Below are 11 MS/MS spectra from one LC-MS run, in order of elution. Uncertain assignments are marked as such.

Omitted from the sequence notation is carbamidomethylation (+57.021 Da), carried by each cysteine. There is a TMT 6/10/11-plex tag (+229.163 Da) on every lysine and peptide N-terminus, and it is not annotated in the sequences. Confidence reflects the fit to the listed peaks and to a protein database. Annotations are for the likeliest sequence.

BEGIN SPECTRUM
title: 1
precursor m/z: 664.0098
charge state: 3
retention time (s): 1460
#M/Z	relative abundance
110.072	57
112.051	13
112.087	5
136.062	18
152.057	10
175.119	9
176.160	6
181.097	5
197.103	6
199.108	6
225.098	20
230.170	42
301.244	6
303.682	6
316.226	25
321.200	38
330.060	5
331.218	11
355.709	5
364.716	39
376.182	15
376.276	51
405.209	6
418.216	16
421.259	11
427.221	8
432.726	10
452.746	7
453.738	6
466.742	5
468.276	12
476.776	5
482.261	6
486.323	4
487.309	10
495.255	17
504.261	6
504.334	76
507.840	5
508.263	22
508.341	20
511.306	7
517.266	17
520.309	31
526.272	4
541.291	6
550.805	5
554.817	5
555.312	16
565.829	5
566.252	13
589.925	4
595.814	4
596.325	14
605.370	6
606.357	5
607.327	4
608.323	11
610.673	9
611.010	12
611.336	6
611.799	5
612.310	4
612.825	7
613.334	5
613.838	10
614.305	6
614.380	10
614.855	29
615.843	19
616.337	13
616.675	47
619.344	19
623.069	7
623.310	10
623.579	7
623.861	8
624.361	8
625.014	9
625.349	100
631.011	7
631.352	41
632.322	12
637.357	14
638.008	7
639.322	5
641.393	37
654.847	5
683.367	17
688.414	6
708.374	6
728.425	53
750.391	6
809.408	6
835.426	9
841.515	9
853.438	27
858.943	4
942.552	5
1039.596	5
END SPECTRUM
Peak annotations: 376.276: y1; 504.334: y2; 641.393: y3; 321.200: y3^2; 728.425: y4; 364.716: y4^2; 841.515: y5; 421.259: y5^2; 942.552: y6; 520.309: y7^2; 331.218: b1; 468.276: b2; 555.312: b3; 683.367: b5; 486.323: y2-H2O; 487.309: y2-NH3; 624.361: y3-NH3; 355.709: y4-H2O^2; 511.306: y7-H2O^2; 554.817: y8-H3PO4^2; 853.438: b7-H3PO4; 427.221: b7-H3PO4^2; 526.272: b9-H3PO4^2; 566.252: b9-H2O^2; 631.352: parent-H3PO4^3; 181.097: int PT-H2O; 197.103: int HS-CO; 199.108: int PT; 225.098: int HS; 110.072: imm. H; 230.170: whole tag
Call: THSAGTS[+79.9663]PTISHQK [95%]
Mass error: -0.5 ppm; Protein match: Insulin receptor substrate 1 (Irs1, P35569); Residues: 520-533

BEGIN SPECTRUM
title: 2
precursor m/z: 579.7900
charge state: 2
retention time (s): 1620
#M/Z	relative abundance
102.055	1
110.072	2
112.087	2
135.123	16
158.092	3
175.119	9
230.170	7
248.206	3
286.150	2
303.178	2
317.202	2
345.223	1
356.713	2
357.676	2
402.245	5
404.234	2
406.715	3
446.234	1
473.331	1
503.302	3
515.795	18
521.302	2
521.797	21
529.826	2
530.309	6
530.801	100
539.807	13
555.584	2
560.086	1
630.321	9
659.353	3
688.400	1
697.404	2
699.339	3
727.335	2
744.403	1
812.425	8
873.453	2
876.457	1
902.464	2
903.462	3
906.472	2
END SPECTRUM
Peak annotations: 175.119: y1; 303.178: y3; 402.245: y4; 317.202: b1; 404.234: b2; 503.302: b3; 158.092: y1-NH3; 286.150: y3-NH3; 744.403: y8-H3PO4; 659.353: b5-H3PO4; 530.801: parent-H3PO4^2; 112.087: imm. R-NH3; 230.170: whole tag
Call: SSVSS[+79.9663]VGAR [50%]; else SSVS[+79.9663]SVGAR [50%]
Positional isomers that this scan does not fully resolve.
Protein match: FERM domain-containing protein 8 (Frmd8, Q3UFK8); Residues: 20-28

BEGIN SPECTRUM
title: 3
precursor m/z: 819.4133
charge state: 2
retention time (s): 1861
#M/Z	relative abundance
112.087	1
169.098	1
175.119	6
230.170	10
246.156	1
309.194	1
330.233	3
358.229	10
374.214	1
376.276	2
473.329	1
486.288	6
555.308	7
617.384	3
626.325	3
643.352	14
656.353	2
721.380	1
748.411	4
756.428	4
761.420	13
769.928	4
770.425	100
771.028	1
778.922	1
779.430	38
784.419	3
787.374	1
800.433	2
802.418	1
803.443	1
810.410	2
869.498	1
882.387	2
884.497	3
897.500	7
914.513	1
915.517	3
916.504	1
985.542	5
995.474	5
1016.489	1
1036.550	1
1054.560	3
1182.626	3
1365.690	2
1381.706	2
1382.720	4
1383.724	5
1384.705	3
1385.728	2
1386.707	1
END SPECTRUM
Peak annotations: 175.119: y1; 246.156: y2; 374.214: y3; 643.352: y6; 884.497: y9; 985.542: y10; 358.229: b1; 486.288: b2; 882.387: b6; 995.474: b7; 626.325: y6-NH3; 1054.560: y11-H3PO4; 1182.626: y12-H3PO4; 555.308: b3-H3PO4; 656.353: b4-H3PO4; 784.419: b6-H3PO4; 897.500: b7-H3PO4; 330.233: a1; 770.425: parent-H3PO4^2; 810.410: parent-H2O^2; 169.098: int PA; 112.087: imm. R-NH3; 230.170: whole tag
Call: QQS[+79.9663]TGAIPATQAR [99%]
Mass error: -1.0 ppm; Protein match: Target of Myb1 membrane trafficking protein (Tom1, O88746); Residues: 403-415

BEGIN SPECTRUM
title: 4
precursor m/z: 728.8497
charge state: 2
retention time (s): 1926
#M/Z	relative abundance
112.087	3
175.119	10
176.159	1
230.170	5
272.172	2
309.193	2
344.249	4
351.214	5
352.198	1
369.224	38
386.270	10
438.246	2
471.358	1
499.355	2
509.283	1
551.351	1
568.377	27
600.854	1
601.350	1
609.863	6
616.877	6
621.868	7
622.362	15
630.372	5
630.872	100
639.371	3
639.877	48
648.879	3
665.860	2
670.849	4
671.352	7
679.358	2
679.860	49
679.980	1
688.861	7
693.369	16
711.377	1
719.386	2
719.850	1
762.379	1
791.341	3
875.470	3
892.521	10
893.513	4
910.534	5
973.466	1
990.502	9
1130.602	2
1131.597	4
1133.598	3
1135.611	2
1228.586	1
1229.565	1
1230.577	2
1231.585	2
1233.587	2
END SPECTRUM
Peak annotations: 175.119: y1; 272.172: y2; 369.224: y3; 791.341: y7; 386.270: b1; 499.355: b2; 351.214: y3-H2O; 352.198: y3-NH3; 438.246: y4-H3PO4; 509.283: y5-H3PO4; 693.369: y7-H3PO4; 568.377: b3-H3PO4; 990.502: b7-H3PO4; 471.358: a2; 679.860: parent-H3PO4^2; 719.850: parent-H2O^2; 112.087: imm. R-NH3; 230.170: whole tag
Call: RLS[+79.9663]PSAS[+79.9663]PPR [99%]
Mass error: +0.6 ppm; Protein match: Serine/arginine repetitive matrix protein 1 (Srrm1, Q52KI8); Residues: 385-394

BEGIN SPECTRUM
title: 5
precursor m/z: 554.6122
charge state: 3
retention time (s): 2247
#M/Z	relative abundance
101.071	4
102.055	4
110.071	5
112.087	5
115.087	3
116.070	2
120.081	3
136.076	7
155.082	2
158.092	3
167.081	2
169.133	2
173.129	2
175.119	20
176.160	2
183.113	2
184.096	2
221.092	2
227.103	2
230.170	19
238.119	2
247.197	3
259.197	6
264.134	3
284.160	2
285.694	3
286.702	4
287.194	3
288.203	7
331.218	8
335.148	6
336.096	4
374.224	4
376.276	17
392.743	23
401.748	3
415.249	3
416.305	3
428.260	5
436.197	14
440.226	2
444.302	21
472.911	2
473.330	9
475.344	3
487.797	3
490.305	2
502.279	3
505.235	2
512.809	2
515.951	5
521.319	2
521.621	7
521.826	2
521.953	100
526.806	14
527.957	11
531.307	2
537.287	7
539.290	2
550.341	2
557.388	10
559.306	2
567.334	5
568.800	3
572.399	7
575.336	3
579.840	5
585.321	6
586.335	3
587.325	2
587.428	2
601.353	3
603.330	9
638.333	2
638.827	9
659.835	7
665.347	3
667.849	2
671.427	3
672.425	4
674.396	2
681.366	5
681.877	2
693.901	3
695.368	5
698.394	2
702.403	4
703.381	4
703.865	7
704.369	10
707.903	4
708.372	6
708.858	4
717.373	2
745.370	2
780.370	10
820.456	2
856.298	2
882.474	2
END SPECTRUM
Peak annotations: 175.119: y1; 288.203: y2; 287.194: b1; 374.224: b2; 537.287: b3; 665.347: b4; 780.370: b5; 568.800: b8^2; 158.092: y1-NH3; 428.260: y4-H3PO4; 392.743: y7-H3PO4^2; 638.827: b10-H3PO4^2; 695.368: b11-H3PO4^2; 259.197: a1; 521.953: parent-H3PO4^3; 101.071: imm. Q; 112.087: imm. R-NH3; 136.076: imm. Y; 230.170: whole tag
Call: GSYQDSLRAS[+79.9663]IR [95%]
Mass error: +0.6 ppm; Protein match: Bile salt export pump (Abcb11, Q9QY30); Residues: 687-698

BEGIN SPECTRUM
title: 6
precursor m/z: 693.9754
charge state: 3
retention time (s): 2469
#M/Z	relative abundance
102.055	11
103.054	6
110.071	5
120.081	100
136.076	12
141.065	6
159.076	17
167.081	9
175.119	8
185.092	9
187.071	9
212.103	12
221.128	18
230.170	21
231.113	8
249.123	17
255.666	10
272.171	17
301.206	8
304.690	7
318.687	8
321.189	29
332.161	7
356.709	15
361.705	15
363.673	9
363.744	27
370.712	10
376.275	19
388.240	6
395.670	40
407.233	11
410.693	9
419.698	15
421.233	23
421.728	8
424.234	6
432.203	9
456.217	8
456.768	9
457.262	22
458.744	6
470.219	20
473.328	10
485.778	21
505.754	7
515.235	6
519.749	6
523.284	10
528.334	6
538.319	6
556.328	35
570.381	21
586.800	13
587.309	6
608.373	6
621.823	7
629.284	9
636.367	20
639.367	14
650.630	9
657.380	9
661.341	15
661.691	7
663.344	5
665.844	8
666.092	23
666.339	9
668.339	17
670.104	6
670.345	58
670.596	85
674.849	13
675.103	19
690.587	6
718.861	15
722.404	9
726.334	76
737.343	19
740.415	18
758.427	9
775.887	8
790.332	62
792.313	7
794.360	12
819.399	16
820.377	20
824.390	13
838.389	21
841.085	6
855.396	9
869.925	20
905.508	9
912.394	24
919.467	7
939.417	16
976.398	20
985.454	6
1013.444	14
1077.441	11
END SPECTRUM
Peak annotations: 175.119: y1; 272.171: y2; 432.203: y3; 790.332: y6; 395.670: y6^2; 976.398: y8; 1077.441: y9; 301.206: b1; 388.240: b2; 629.284: y5-CH4SO; 726.334: y6-CH4SO; 363.673: y6-CH4SO^2; 912.394: y8-CH4SO; 1013.444: y9-CH4SO; 457.262: b3-H3PO4; 556.328: b4-H3PO4; 657.380: b5-H3PO4; 737.343: b5-H2O; 758.427: b6-H3PO4; 838.389: b6-H2O; 985.454: b7-H2O; 102.055: imm. E; 120.081: imm. F; 230.170: whole tag
Call: ASS[+79.9663]VTTFTGEPNM[+15.9949]CPR [95%]
Mass error: +1.8 ppm; Protein match: Cysteine-rich protein 2 (Crip2, Q9DCT8); Residues: 113-128

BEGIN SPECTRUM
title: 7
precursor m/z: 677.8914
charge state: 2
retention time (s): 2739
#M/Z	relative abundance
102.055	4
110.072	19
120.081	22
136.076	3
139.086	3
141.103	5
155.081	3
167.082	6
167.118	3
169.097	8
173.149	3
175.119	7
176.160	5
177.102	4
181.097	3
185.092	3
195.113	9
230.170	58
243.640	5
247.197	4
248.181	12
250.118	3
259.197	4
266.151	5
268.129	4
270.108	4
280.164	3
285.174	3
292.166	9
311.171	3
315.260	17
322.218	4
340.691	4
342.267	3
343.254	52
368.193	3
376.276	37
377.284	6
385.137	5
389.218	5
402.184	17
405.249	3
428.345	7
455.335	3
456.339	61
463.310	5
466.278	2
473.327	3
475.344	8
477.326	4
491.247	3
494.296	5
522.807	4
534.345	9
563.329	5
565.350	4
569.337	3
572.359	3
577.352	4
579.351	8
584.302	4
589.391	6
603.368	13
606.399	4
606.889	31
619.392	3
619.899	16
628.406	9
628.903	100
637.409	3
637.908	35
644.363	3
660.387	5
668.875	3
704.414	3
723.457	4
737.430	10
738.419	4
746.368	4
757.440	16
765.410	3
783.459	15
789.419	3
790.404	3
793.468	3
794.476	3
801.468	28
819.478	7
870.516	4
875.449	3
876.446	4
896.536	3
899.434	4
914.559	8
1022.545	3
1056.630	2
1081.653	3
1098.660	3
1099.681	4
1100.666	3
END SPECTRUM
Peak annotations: 376.276: y1; 463.310: y2; 534.345: y3; 343.254: b1; 456.339: b2; 603.368: y4-H3PO4; 704.414: y5-H3PO4; 801.468: y6-H3PO4; 914.559: y7-H3PO4; 723.457: b5-H3PO4; 315.260: a1; 428.345: a2; 628.903: parent-H3PO4^2; 230.170: whole tag
Call: IIPTS[+79.9663]ASK [95%]
Mass error: +0.6 ppm; Protein match: Vesicle-associated membrane protein-associated protein B (Vapb, Q9QY76); Residues: 140-147

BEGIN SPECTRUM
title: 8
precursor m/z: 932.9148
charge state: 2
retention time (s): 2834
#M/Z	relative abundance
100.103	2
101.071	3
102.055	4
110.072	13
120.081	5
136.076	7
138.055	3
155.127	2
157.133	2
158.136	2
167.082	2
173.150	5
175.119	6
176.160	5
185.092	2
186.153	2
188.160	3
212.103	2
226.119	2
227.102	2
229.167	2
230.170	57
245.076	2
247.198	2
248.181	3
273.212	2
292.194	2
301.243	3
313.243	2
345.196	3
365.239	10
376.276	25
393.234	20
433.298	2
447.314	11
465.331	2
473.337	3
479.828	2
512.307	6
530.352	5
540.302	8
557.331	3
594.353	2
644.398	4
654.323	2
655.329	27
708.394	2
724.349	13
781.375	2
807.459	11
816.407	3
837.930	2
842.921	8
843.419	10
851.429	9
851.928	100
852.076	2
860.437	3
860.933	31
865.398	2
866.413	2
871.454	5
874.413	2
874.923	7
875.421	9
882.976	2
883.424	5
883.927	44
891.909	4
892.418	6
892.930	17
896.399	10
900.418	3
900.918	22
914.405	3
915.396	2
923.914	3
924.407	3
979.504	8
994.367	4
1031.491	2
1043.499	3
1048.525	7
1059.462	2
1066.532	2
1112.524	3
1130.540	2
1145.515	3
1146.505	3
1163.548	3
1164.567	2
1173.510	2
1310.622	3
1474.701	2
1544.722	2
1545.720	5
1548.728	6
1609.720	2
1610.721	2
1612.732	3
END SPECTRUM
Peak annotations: 376.276: y1; 447.314: y2; 594.353: y3; 708.394: y4; 871.454: y5; 1043.499: y7; 393.234: b1; 540.302: b2; 655.329: b3; 994.367: b6; 530.352: y3-CH4SO; 807.459: y5-CH4SO; 979.504: y7-CH4SO; 1112.524: y8-H3PO4; 1146.505: y8-CH4SO; 724.349: b4-H3PO4; 781.375: b5-H3PO4; 896.399: b6-H3PO4; 1059.462: b7-H3PO4; 1173.510: b8-H3PO4; 365.239: a1; 512.307: a2; 883.927: parent-H3PO4^2; 900.918: parent-CH4SO^2; 923.914: parent-H2O^2; 924.407: parent-NH3^2; 120.081: imm. F; 136.076: imm. Y; 230.170: whole tag
Call: YFDS[+79.9663]GDYNM[+15.9949]AK [99%]
Mass error: -0.3 ppm

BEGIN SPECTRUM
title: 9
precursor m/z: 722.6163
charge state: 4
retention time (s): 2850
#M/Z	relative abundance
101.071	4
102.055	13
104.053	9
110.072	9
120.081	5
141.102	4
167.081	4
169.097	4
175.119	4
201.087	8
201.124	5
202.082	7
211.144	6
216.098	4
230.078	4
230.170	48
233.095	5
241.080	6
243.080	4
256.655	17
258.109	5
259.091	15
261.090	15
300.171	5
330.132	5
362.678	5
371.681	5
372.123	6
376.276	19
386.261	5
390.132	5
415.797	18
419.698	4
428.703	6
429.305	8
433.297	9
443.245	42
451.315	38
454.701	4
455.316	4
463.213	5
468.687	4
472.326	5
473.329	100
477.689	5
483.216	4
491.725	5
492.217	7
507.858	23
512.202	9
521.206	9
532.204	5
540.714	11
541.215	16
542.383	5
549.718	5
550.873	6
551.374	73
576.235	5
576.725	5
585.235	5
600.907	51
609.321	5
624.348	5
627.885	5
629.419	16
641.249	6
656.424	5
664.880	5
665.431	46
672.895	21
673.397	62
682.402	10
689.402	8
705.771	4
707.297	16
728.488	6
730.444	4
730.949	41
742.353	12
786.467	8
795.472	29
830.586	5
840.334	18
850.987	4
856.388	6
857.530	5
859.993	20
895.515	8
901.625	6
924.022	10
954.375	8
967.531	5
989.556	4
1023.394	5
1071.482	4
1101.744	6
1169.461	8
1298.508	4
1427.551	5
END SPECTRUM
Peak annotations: 376.276: y1; 473.329: y2; 830.586: y3; 415.797: y3^2; 901.625: y4; 451.315: y4^2; 507.858: y5^2; 1101.744: y6; 551.374: y6^2; 600.907: y7^2; 665.431: y8^2; 730.949: y9^2; 795.472: y10^2; 859.993: y11^2; 895.515: y12^2; 924.022: y13^2; 967.531: y14^2; 840.334: b6; 954.375: b7; 1169.461: b10; 1298.508: b11; 1427.551: b12; 455.316: y2-H2O; 656.424: y8-H2O^2; 786.467: y10-H2O^2; 850.987: y11-H2O^2; 443.245: b3-H3PO4; 707.297: b5-H2O; 742.353: b6-H3PO4; 1023.394: b8-H2O; 1071.482: b10-H3PO4; 201.087: int AE; 201.124: int SL; 202.082: int NS; 216.098: int SGA; 230.078: int DN; 233.095: int EM-CO; 241.080: int EE-H2O; 243.080: int EM-H2O; 258.109: int GAE; 259.091: int EE; 261.090: int EM; 330.132: int AEE; 372.123: int EEM-H2O; 390.132: int EEM; 429.305: int AK; 542.383: int LAK; 629.419: int SLAK; 102.055: imm. E; 104.053: imm. M; 230.170: whole tag
Call: SGS[+79.9663]PSDNSGAEEMEVSLAKPK [85%]; else S[+79.9663]GSPSDNSGAEEMEVSLAKPK [15%]
Positional isomers that this scan does not fully resolve.
Mass error: +2.4 ppm; Protein match: RAC-alpha serine/threonine-protein kinase (Akt1, P31750); Residues: 122-142

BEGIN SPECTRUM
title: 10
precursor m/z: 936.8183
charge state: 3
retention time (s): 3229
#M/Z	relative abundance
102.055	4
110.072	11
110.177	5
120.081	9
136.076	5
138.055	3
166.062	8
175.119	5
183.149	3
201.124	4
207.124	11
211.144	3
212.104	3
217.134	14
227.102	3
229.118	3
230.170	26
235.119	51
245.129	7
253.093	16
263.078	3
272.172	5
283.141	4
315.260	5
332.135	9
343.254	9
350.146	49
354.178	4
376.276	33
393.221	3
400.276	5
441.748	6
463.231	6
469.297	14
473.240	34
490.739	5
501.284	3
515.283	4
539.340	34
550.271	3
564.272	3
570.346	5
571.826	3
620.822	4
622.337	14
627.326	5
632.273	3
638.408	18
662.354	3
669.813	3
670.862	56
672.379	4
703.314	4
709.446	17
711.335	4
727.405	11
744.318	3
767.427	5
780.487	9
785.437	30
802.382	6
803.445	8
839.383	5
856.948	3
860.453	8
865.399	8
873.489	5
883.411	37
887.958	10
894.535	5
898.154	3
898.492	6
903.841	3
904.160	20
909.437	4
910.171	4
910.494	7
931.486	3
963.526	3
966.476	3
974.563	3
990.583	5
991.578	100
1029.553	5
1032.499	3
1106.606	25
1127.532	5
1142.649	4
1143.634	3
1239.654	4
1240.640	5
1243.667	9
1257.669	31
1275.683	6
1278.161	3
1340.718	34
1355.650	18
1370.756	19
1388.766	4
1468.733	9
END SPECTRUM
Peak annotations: 376.276: y1; 539.340: y2; 638.408: y3; 709.446: y4; 780.487: y5; 894.535: y6; 991.578: y7; 1106.606: y8; 1243.667: y9; 622.337: y9^2; 1340.718: y10; 670.862: y10^2; 727.405: y11^2; 963.526: y15^2; 343.254: b1; 400.276: b2; 883.411: b6; 1127.532: b8; 1355.650: b10; 1468.733: b11; 909.437: b14^2; 662.354: y10-NH3^2; 469.297: b3-H3PO4; 570.346: b4-H3PO4; 785.437: b6-H3PO4; 865.399: b6-H2O; 1029.553: b8-H3PO4; 1142.649: b9-H3PO4; 1257.669: b10-H3PO4; 1370.756: b11-H3PO4; 860.453: b14-H3PO4^2; 315.260: a1; 904.160: parent-H3PO4^3; 183.149: int IP-CO; 201.124: int LD-CO; 207.124: int PH-CO; 211.144: int IP; 212.104: int NP; 217.134: int PF-CO; 229.118: int LD; 235.119: int PH; 245.129: int PF; 253.093: int HD; 283.141: int PNA; 350.146: int PHD; 354.178: int PNAA; 463.231: int DIPH; 473.240: int PFLD; 110.072: imm. H; 120.081: imm. F; 136.076: imm. Y; 230.170: whole tag
Call: IGS[+79.9663]TTNPFLDIPHDPNAAVYK [85%]; else IGST[+79.9663]TNPFLDIPHDPNAAVYK [10%]
Positional isomers that this scan does not fully resolve.
Mass error: +1.1 ppm; Protein match: PH and SEC7 domain-containing protein 3 (Psd3, Q2PFD7); Residues: 757-777

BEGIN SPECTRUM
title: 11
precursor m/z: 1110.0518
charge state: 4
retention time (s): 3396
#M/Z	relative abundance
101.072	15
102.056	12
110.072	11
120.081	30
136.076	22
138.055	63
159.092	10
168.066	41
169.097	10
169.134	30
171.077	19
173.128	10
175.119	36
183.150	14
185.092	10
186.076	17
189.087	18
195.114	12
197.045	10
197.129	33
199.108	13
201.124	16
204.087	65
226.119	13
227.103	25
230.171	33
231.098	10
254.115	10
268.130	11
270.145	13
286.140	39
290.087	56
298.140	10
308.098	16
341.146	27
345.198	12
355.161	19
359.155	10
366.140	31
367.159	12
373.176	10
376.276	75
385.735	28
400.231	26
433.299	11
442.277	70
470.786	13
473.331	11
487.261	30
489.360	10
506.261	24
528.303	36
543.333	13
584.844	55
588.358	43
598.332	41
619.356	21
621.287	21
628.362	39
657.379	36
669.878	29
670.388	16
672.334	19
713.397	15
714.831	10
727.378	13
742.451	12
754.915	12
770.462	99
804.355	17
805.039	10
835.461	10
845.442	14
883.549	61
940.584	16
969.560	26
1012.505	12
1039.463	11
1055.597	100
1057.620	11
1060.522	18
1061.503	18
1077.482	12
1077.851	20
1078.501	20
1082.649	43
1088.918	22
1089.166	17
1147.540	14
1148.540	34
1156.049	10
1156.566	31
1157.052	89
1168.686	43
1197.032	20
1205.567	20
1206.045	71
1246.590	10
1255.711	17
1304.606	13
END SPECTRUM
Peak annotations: 175.119: y1; 400.231: y3; 598.332: y5; 1061.503: y29^3; 543.333: b3; 657.379: b4; 770.462: b5; 883.549: b6; 1055.597: b8; 1168.686: b9; 1255.711: b10; 1156.566: y21-H3PO4^2; 1197.032: y21-NH3^2; 286.140: int IGD; 506.261: int PPPVD; 621.287: int PPPVDD; 101.072: imm. Q; 102.056: imm. E; 110.072: imm. H; 159.092: imm. W; 230.171: whole tag
Call: EALNIIGDISTSTVSTPVPPPVDDTWLQNTSGHS[+79.9663]PTPQR [50%]; else EALNIIGDISTSTVSTPVPPPVDDTWLQNTS[+79.9663]GHSPTPQR [25%]; else EALNIIGDISTSTVSTPVPPPVDDTWLQNT[+79.9663]SGHSPTPQR [10%]
Positional isomers that this scan does not fully resolve.
Protein match: Dynamin-2 (Dnm2, P39054); Residues: 731-769

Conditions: Organism(s): Mus musculus. Recorded for this sample: material: liver; extract: phosphopeptides (IMAC enrichment). The enzyme used for digestion was trypsin. MS2 spectra: HCD, acquired on Q Exactive Plus.